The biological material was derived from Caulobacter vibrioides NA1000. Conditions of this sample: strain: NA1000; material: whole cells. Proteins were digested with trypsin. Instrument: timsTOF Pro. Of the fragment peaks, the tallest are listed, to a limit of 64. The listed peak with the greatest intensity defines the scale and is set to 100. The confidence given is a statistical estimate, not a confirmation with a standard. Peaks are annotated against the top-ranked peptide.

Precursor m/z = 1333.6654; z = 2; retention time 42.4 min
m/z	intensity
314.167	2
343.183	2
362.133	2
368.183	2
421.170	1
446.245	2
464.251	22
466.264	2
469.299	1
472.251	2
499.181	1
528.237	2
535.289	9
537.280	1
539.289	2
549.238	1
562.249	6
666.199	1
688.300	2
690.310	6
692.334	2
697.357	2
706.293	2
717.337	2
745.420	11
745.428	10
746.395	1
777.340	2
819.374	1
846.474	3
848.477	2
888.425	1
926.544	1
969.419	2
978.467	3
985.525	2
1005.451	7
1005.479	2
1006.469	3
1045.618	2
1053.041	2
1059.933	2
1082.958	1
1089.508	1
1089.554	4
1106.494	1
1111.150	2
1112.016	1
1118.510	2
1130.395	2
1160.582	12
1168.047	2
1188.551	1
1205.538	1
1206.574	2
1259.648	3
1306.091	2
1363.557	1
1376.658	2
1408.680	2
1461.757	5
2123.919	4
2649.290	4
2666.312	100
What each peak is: y4 = 464.251; y5 = 535.289; b5 = 562.249; b6 = 690.310; y7 = 745.428; b7 = 777.340; y8 = 846.474; b9 = 1005.451; y20++ = 1053.041; y10 = 1089.554; b10 = 1106.494; y11 = 1160.582; b11-NH3 = 1188.551; y12 = 1259.648; y14 = 1461.757; precursor = 2666.312
Peptide: DADFIQSDITVTTVADQTPIAPGYK
How sure: confident
Mods: none
Error: +1.5 ppm
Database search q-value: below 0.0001
From protein: Aminopeptidase N (CCNA_03680, A0A0H3CCT8)
Neutral mass: 2665.316 Da
Order not shown by the fragments: D1-I5, D8-I9, D16-Q17, P19-I20, P22-K25